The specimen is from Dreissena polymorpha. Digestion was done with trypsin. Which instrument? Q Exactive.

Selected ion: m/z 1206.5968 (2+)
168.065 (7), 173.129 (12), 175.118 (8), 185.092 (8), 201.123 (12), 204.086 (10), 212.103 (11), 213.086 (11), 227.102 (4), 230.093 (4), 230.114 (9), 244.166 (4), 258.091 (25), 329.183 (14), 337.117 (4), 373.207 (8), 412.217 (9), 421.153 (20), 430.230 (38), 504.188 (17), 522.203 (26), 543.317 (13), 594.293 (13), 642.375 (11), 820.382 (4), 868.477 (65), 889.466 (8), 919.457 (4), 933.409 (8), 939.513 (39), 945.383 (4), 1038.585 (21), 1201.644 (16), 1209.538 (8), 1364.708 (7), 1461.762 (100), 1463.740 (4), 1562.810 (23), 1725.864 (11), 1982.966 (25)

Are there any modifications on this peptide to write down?
Yes; carbamidomethylation on C6.

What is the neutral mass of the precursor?
Neutral mass: 2411.179 Da; formula: (m/z − 1.00728) × 2.

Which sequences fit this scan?
SLQTPC[+57.0215]YTPYYVAPEVLGPEK
Confidence in the match: confident

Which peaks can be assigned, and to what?
a2 173.129, b2 201.123, int QT-H2O 212.103, int PE 227.102, int QT 230.114, int PC[+57.0215] 258.091, b3 329.183, y3 373.207, b4-H2O 412.217, int PC[+57.0215]Y 421.153, b4 430.230, int TPC[+57.0215]Y 522.203, y5 543.317, int PYYVA 594.293, y6 642.375, y8 868.477, b8-H2O 933.409, y9 939.513, y10 1038.585, y11 1201.644, y12 1364.708, y13 1461.762, y14 1562.810, y15 1725.864, b17 1982.966

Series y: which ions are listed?
y3, y5, y6, y8, y9, y10, y11, y12, y13, y14 and y15.

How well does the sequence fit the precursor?
Calc. m/z 1206.5932, error +3.0 ppm.

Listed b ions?
b2, b3, b4 and b17.